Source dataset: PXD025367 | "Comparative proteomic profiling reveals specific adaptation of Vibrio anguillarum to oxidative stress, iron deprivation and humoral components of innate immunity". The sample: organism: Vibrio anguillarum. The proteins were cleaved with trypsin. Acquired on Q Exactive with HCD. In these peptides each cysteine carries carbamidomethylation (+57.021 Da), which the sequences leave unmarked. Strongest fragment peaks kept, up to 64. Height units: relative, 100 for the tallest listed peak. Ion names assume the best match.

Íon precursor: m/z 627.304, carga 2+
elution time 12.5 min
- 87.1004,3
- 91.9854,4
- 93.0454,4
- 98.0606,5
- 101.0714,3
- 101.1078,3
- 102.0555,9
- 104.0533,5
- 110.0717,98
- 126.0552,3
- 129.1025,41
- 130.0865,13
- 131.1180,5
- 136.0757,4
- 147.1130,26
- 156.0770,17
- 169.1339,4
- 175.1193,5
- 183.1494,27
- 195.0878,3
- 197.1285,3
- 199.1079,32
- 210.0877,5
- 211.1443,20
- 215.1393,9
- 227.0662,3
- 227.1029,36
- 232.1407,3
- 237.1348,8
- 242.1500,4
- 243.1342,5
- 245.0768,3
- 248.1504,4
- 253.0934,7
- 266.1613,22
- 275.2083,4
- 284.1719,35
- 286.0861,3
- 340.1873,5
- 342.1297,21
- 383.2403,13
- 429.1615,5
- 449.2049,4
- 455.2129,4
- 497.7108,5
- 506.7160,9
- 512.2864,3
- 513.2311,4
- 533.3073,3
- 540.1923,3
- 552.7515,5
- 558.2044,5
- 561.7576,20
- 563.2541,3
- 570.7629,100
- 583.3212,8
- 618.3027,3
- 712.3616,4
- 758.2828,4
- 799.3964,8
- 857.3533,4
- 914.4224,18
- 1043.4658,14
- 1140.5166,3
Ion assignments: 101.1078 is immonium K; 102.0555 is immonium E; 110.0717 is immonium H; 129.1025 is y1-H2O; 130.0865 is y1-NH3; 147.1130 is y1; 183.1494 is a2; 199.1079 is int(PE-CO); 211.1443 is b2; 227.0662 is int(ED-H2O); 227.1029 is int(PE); 237.1348 is int(VH); 245.0768 is int(ED); 266.1613 is y2-H2O; 284.1719 is y2; 340.1873 is b3; 342.1297 is int(PED); 383.2403 is y3; 429.1615 is int(PEDS); 449.2049 is y8-NH3 2+; 455.2129 is b4; 512.2864 is y4; 513.2311 is y9-H2O 2+; 558.2044 is int(PEDSE); 561.7576 is y10-H2O 2+; 570.7629 is y10 2+; 583.3212 is y5; 618.3027 is precursor-H2O 2+; 712.3616 is y6; 799.3964 is y7; 914.4224 is y8; 1043.4658 is y9; 1140.5166 is y10
Rank 1: LPEDSEAEVHK, probability 99%
Modified residues: none
Chemical formula: C53H84N14O21
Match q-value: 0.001
Measured neutral mass: 1252.593 Da
Cleavage: one end was not made by the enzyme